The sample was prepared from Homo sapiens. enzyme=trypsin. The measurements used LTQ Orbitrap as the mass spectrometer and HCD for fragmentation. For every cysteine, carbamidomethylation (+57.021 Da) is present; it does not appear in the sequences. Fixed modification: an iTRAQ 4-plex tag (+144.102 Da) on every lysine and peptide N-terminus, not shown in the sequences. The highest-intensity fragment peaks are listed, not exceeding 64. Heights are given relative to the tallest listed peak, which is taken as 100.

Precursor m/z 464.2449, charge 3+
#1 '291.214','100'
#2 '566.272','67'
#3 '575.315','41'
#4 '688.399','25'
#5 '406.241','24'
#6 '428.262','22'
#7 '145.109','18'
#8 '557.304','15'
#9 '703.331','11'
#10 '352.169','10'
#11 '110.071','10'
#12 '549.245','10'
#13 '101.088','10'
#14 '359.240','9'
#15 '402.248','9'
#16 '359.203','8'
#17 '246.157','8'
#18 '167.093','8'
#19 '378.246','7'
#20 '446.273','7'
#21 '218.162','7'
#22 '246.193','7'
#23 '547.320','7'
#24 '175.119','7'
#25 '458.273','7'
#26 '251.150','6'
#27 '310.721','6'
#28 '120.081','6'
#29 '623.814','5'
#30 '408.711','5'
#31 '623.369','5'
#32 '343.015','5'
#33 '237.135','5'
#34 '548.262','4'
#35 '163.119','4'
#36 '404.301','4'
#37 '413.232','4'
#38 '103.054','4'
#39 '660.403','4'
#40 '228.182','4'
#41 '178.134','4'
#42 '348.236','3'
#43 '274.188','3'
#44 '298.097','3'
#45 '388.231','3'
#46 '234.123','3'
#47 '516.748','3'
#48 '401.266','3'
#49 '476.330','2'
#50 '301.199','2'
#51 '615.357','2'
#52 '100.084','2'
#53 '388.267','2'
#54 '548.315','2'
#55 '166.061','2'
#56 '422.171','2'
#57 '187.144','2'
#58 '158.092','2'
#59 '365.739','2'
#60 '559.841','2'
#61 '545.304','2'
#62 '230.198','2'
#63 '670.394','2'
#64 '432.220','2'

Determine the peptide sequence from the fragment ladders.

With m/z 464.2449 and charge 3+, the precursor has a neutral mass of 1389.713 Da.

y ladder, starting at 19.018 for water plus a proton, read from the C-terminus:
y1 291.214: +272.196 = K(+144.10)
y2 406.241: +115.027 = D
y3 566.272: +160.031 = C(+57.02)
y4 703.331: +137.059 = H
From the end of the y ladder to the whole peptide (MH+): 687.39 = a stretch of undetermined residues

From the N-terminus, the b series, with one proton (1.007) as its origin:
b1 246.157: +245.150 = T with the terminal +144.10
b2 359.240: +113.083 = L/I
b3 446.273: +87.033 = S
b4 575.315: +129.042 = E
b5 688.399: +113.084 = L/I

Assigned peptide TLSELHCDK, theoretical mass 1389.717 Da. The steps do not tell L from I, so the letters chosen there are not shown by the ladders.

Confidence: confident
Fragment matches: immonium H 110.071, intact tag 145.109, a1+ 218.162, b1+ 246.157, internal-LH 251.150, y1-NH3+ 274.188, y1+ 291.214, internal-HC 298.097, y4++ 352.169, b2+ 359.240, y2-H2O+ 388.231, y2+ 406.241, y5++ 408.711, b6++ 413.232, b3-H2O+ 428.262, b3+ 446.273, y7++ 516.748, a4+ 547.320, y3-H2O+ 548.262, y3-NH3+ 549.245, b4-H2O+ 557.304, y3+ 566.272, b4+ 575.315, a5+ 660.403, b5-H2O+ 670.394, b5+ 688.399, y4+ 703.331